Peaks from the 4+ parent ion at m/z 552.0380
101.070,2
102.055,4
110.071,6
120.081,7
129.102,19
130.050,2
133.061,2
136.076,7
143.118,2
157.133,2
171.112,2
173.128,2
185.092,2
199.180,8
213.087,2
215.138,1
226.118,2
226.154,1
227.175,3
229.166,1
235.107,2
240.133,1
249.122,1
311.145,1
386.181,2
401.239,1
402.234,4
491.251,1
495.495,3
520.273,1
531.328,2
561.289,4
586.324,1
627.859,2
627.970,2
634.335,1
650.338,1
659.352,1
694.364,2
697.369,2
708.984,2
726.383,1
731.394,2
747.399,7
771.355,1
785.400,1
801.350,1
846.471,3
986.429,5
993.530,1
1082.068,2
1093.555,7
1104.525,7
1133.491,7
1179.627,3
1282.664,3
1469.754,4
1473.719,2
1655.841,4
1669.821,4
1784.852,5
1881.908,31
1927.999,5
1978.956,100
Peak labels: 101.070 (immonium Q), 102.055 (immonium E), 110.071 (immonium H), 120.081 (immonium F), 130.050 (y1-H2O), 185.092 (internal PD-CO), 199.180 (a2), 213.087 (internal PD), 227.175 (b2), 495.495 (y18++++), 531.328 (y4), 627.970 (y17+++), 726.383 (y13-H2O++), 747.399 (y6), 846.471 (y7), 993.530 (y8), 1469.754 (y13), 1669.821 (y15), 1784.852 (y16), 1881.908 (y17), 1978.956 (y18)
Match: LLPPDAEGPHGQFVSEKRVE, 90%
PTMs: none | Precursor error: +0.1 ppm | Matched intensity: 62% | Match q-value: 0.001 | Source protein: Carbonyl reductase [NADPH] 1 (CBR1, P16152) | Position in protein: 256-275 | Measured neutral mass: 2204.123 Da

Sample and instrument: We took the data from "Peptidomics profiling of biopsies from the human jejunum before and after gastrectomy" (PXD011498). The origin of the sample is Homo sapiens. The sample: material: jejunum biopsy tissue; extract: peptides, guanidine HCl homogenate, acetonitrile precipitation, HLB solid phase extraction, reduced and alkylated. No protease was added before measurement. These spectra were measured on Q Exactive.